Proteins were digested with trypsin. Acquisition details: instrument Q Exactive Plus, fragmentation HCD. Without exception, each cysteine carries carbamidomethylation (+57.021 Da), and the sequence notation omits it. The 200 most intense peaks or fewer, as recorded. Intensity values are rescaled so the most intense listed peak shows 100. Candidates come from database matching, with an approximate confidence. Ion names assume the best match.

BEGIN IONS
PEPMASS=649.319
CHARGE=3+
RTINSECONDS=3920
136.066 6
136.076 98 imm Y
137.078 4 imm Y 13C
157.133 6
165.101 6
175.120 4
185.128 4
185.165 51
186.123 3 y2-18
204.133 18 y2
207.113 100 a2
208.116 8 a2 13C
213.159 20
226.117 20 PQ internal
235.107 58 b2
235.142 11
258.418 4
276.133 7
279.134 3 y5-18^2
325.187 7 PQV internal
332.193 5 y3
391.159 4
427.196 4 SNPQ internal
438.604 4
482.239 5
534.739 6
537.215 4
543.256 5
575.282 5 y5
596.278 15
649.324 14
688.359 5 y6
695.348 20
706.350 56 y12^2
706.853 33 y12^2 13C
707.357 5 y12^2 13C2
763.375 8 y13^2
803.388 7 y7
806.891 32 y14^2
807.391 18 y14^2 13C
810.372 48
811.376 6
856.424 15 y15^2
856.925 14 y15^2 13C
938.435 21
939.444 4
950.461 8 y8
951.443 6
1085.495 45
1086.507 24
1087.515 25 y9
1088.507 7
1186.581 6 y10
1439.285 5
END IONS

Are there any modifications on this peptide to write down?
No modifications to list.

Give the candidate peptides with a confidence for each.
AYVSNPQVHFDLNEQGK (prob. 99%)

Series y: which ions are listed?
y2, y3, y5, y6, y7, y8, y9, y10, y12, y13, y14 and y15.

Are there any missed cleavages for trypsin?
No.